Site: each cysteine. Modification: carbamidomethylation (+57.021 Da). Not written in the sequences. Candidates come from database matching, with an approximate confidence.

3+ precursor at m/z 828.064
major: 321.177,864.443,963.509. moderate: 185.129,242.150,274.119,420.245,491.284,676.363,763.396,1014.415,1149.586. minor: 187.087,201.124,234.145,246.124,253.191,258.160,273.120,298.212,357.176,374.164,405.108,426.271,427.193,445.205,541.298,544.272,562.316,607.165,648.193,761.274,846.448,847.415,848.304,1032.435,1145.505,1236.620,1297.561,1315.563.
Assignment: AIIQDCEDSLTSWVTSNAAVSSK
ID confidence: 99%
Calculated monoisotopic mass: 2481.1693 Da | Explained intensity: 88% | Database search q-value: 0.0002 | Measured neutral mass: 2481.170 Da | Order not shown by the fragments: A1-I2, C6-S9, S22-K23
Assignments: 234.145 [y2 +SK], 321.177 [y3 +S], 420.245 [y4 +V], 491.284 [y5 +A], 562.316 [y6 +A], 676.363 [y7 +N], 763.396 [y8 +S], 864.443 [y9 +T], 963.509 [y10 +V], 1149.586 [y11 +W], 1236.620 [y12 +S], 185.129 [b2 +AI], 298.212 [b3 +I], 426.271 [b4 +Q], 541.298 [b5 +D], 1032.435 [b9], 1145.505 [b10 +L], 847.415 [y9-NH3], 1014.415 [b9-H2O], 201.124 [int(SL)], 242.150 [int(IQ)], 246.124 [int(SW-CO)], 273.120 [int(SNA)], 274.119 [int(SW)], 357.176 [int(IQD)], 405.108 [int(DCE)]

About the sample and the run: The sample analysed here came from Verticillium dahliae JR2. The study examines how the transcription factor Vta3 of the tomato wilt fungus Verticillium dahliae controls virulence genes and the regulator Mtf1. For proteomics, GFP-Trap pull-downs from the wild type, a free-GFP strain and a Vta3-GFP strain tested whether Mtf1 co-purifies with Vta3. Recorded for this sample: strain: JR2; material: mycelium; medium: potato dextrose medium; time: 5 days growth; extract: GFP-Trap pull-down eluate. Peptides were generated by digestion with trypsin. Acquired on Q Exactive HF. The software merged each recognised isotope cluster into one peak at charge 1.